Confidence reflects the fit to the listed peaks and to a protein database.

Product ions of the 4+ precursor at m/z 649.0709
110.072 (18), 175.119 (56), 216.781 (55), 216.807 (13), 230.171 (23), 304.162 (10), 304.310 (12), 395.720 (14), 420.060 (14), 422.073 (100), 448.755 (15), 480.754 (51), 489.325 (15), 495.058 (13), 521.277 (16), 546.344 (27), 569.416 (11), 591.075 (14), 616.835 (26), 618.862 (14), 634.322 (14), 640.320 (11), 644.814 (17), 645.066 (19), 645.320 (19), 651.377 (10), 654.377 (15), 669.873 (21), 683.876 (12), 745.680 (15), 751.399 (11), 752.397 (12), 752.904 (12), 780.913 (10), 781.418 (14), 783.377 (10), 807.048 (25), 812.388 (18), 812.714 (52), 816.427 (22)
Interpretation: (+229.16)-EREQC(+57.02)C(+57.02)YNC(+57.02)GK(+229.16)PGHLAR - very likely, 90%
Intensity explained: 27%
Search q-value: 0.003
Marked peaks:
110.072 18 Imm-H
175.119 56 y1
216.781 55 ?
216.807 13 ?
230.171 23 whole tag
304.162 10 ?
304.310 12 ?
395.720 14 ?
420.060 14 ?
422.073 100 ?
448.755 15 ?
480.754 51 ?
489.325 15 ?
495.058 13 ?
521.277 16 ?
546.344 27 ?
569.416 11 ?
591.075 14 ?
616.835 26 ?
618.862 14 ?
634.322 14 ?
640.320 11 ?
644.814 17 precursor-NH3⁴⁺
645.066 19 precursor-NH3⁴⁺ isotope
645.320 19 precursor-NH3⁴⁺ 2nd isotope
651.377 10 ?
654.377 15 ?
669.873 21 y10²⁺
683.876 12 ?
745.680 15 b14³⁺
751.399 11 y11²⁺
752.397 12 ?
752.904 12 ?
780.913 10 ?
781.418 14 ?
783.377 10 b15³⁺
807.048 25 b16³⁺
812.388 18 ?
812.714 52 ?
816.427 22 ?

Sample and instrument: This one is from Rattus norvegicus. The sample: material: adenohypophysis; multiplexed conditions: negative control and GnRH (gonadorelin) treated. Proteins were subjected to digestion with trypsin. MS2 spectra: HCD, acquired on Q Exactive HF.